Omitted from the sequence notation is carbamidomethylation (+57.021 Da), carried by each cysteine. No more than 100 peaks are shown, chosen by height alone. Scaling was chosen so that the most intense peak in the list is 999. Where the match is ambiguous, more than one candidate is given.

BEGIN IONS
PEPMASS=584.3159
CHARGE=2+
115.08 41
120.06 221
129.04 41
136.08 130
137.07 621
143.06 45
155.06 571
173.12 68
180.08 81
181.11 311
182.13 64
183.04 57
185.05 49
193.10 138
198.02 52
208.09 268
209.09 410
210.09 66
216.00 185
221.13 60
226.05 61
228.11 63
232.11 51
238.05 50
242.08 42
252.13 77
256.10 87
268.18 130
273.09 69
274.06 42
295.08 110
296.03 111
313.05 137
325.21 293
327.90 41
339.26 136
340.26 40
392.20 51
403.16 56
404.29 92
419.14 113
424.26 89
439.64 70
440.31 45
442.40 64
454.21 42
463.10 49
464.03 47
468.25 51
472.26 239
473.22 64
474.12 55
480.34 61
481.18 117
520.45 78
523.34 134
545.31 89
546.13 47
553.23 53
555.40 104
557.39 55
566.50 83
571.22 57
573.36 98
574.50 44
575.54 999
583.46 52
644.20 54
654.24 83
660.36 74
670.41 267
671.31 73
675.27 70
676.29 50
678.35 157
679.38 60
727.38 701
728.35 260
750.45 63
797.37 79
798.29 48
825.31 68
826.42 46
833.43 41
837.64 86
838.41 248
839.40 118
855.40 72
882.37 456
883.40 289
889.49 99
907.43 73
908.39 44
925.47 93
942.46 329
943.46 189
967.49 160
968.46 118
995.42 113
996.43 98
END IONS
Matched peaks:
120.06  imm F
137.07  y1-H2O
155.06  y1
198.02  a2
208.09  b2-H2O
209.09  b2-NH3
226.05  b2
268.18  y2
295.08  b3-H2O
296.03  b3-NH3
313.05  b3
325.21  y3
454.21  y4-H2O
472.26  y4
473.22  y4 M+1
481.18  b5-NH3
573.36  y5
574.50  y5 M+1
575.54  prec-H2O²⁺
670.41  y6
671.31  y6 M+1
678.35  b7-H2O
727.38  y7
728.35  y7 M+1
825.31  b8-H2O
838.41  y8-NH3
839.40  y8-NH3 M+1
855.40  y8
882.37  b9-H2O
925.47  y9-NH3
942.46  y9
943.46  y9 M+1
995.42  b10-H2O
Top hit: QPSQGPTFGIK(+8) (prob. 0.99)
Modifications: a heavy SILAC label on K11
Chemical formula: C46[13C]6H82N12[15N]2O16
Precursor mass error: -0.2 ppm
Organism: Homo sapiens

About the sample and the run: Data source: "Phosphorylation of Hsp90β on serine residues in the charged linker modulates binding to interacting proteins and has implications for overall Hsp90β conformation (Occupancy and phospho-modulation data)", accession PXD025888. Species: Homo sapiens. The data come from Orbitrap Fusion. The fragment scans are low resolution (about ±0.5 m/z).